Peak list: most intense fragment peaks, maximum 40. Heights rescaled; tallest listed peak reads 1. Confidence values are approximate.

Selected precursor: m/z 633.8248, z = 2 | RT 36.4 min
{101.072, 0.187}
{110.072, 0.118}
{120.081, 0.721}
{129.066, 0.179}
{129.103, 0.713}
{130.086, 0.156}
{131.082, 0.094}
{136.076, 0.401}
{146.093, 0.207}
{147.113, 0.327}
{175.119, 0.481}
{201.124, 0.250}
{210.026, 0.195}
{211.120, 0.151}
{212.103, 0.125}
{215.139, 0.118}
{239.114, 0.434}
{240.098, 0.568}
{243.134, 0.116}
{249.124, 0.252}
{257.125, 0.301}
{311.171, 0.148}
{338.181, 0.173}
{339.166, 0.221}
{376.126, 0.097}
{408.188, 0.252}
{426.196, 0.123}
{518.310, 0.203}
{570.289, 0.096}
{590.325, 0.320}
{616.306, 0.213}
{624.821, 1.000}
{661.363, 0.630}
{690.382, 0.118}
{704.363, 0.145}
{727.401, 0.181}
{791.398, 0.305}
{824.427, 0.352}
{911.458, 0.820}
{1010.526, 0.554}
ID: QQVSYASNLTR
Estimated probability: 0.99
Lower-ranked matches: none found
PTMs: none; Theoretical neutral mass: 1265.6364 Da; Backbone bonds with an ion: 6 of 10; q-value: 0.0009; Protein's organism: Ectocarpus siliculosus; Stretches of unproven order: S7-T10
What each peak is: 101.072 -> a1, 136.076 -> immonium Y, 175.119 -> y1, 215.139 -> int(LT), 239.114 -> b2-18, 240.098 -> b2-17, 257.125 -> b2, 338.181 -> b3-18, 339.166 -> b3-17, 426.196 -> b4-17, 590.325 -> y5, 624.821 -> precursor-18(2+), 661.363 -> y6, 824.427 -> y7, 911.458 -> y8, 1010.526 -> y9

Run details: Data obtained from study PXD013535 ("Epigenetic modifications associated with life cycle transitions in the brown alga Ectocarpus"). In terms of species, the sample is from Ectocarpus siliculosus. Recorded for this sample: strain: Ec32; material: histones from isolated nuclei; extract: acid-extracted histones, SDS-PAGE gel band, protease digest. Proteins were cut into peptides with trypsin. The mass spectrometer used was Q Exactive HF-X, with HCD as the fragmentation method.